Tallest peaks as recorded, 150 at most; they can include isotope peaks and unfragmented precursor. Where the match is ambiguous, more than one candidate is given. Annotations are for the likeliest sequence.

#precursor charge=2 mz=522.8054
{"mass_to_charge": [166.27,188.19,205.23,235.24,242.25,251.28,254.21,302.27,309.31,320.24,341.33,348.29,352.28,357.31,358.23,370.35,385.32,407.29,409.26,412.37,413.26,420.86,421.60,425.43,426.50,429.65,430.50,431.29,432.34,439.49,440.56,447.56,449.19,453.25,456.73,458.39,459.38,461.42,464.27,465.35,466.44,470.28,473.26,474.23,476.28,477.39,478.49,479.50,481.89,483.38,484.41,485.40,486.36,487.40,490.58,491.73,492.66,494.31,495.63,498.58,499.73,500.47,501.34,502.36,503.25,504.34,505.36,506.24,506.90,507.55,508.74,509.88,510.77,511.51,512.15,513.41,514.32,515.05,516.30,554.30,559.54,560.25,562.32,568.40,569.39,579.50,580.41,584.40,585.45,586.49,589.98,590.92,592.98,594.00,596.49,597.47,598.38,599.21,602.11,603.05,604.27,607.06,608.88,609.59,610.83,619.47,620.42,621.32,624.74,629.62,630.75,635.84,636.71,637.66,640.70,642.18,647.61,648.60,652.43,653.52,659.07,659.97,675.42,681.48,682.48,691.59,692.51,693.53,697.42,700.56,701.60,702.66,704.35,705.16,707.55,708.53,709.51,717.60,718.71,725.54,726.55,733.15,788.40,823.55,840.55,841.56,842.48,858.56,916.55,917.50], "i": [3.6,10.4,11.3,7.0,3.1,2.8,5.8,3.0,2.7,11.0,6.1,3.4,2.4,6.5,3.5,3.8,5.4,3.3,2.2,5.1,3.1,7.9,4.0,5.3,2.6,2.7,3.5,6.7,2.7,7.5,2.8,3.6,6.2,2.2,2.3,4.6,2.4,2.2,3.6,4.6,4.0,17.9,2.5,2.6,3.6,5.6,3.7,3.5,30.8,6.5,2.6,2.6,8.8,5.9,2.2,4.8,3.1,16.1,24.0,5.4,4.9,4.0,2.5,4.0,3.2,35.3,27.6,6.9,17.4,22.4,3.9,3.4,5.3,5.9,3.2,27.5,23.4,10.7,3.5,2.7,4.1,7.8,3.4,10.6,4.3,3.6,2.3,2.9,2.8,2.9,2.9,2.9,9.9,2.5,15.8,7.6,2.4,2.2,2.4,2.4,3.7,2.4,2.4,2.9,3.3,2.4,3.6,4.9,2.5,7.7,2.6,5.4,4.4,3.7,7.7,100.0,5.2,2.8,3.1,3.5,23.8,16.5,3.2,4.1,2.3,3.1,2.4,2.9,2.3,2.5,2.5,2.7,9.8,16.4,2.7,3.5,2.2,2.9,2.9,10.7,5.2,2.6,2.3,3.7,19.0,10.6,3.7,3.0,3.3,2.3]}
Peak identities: 205.23 y1; 320.24 y2; 449.19 y3; 562.32 y4; 675.42 y5; 916.55 y7; 370.35 b3; 483.38 b4; 596.49 b5; 725.54 b6; 840.55 b7; 352.28 b3-H2O; 465.35 b4-H2O; 579.50 b5-NH3; 707.55 b6-H2O; 708.53 b6-NH3; 823.55 b7-NH3; 484.41 b4 M+1; 597.47 b5 M+1; 726.55 b6 M+1; 841.56 b7 M+1; 917.50 y7 M+1
First choice: KKILIEDW (confidence 99%)
Formula: C50H81N11O13; Theoretical neutral mass: 1043.6015 Da; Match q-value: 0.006; Protein match: Glucosidase 2 subunit beta (PRKCSH, P14314); Location: 141-148; Neutral mass: 1043.596 Da; Order not shown by the fragments: K2-I3

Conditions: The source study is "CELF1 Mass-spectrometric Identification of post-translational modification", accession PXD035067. Sample from Homo sapiens. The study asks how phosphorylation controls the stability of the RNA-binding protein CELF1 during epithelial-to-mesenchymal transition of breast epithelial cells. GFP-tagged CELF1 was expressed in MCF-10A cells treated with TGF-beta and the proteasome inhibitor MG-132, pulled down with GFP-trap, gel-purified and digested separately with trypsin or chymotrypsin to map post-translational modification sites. The sample: strain: MCF-10A; material: cells, GFP-CELF1 immunoprecipitate gel band; genotype: overexpression of GFP-tagged wild-type CELF1; extract: chymotrypsin digest. The enzyme used for digestion was chymotrypsin. Data were collected with CID fragmentation on Orbitrap Fusion Lumos. MS2 resolution: low (0.5 m/z tolerance).